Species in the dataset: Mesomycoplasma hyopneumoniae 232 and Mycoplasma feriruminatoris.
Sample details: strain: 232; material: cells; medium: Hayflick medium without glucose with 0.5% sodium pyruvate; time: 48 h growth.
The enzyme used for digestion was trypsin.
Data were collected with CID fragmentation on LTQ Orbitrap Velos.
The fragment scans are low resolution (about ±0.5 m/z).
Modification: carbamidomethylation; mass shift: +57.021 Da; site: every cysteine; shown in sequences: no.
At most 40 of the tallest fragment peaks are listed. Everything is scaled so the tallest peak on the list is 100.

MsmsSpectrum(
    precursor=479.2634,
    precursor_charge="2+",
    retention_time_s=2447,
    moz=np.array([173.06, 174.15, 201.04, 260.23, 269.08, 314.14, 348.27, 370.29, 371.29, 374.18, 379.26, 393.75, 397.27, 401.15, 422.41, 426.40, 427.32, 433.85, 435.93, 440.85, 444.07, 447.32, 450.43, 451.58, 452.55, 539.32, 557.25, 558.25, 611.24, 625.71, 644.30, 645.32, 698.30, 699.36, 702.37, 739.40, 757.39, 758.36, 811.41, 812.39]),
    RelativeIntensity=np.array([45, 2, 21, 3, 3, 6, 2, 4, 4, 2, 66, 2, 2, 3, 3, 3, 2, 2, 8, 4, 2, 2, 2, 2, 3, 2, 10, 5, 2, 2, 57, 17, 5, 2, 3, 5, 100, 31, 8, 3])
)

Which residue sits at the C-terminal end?
K = lysine.

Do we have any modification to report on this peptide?
None to report.

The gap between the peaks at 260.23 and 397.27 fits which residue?
The match is histidine (H): gap 137.04, residue mass 137.06.

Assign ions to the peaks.
260.23: y2; 397.27: y3; 557.25: y4; 644.30: y5; 757.39: y6; 435.93: y7 2+; 201.04: b2; 314.14: b3; 401.15: b4; 698.30: b6; 811.41: b7; 539.32: y4-H2O; 739.40: y6-H2O; 173.06: a2; 379.26: y3-H2O or y6 2+; 558.25: y4 iso1; 645.32: y5 iso1; 699.36: b6 iso1; 758.36: y6 iso1; 812.39: b7 iso1

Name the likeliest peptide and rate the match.
SILSCHIK 0.99